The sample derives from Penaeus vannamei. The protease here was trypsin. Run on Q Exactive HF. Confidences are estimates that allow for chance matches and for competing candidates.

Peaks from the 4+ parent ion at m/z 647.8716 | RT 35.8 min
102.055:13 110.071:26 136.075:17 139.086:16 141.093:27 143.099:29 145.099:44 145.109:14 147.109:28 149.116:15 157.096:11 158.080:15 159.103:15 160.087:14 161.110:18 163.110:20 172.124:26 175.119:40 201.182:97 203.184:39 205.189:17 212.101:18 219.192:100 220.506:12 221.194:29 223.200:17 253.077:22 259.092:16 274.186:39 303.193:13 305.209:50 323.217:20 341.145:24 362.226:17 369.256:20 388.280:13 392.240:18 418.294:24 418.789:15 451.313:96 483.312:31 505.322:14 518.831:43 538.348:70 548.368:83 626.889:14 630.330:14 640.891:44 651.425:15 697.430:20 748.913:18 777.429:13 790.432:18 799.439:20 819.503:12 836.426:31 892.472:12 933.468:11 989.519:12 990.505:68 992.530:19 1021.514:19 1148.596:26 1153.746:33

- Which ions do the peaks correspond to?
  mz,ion
102.055,Imm-E
305.209,tag ion
392.240,b1
451.313,y1
505.322,b2
538.348,y2
651.425,y3
748.913,b8 2+
790.432,b9-H2O 2+
799.439,b9 2+
836.426,b5

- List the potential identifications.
  [+304.2054]-SISEDLDK[+304.2054]TPNELSK[+304.2054]
Probability: 99%

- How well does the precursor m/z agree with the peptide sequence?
  Calc. m/z 647.8691, error +3.9 ppm.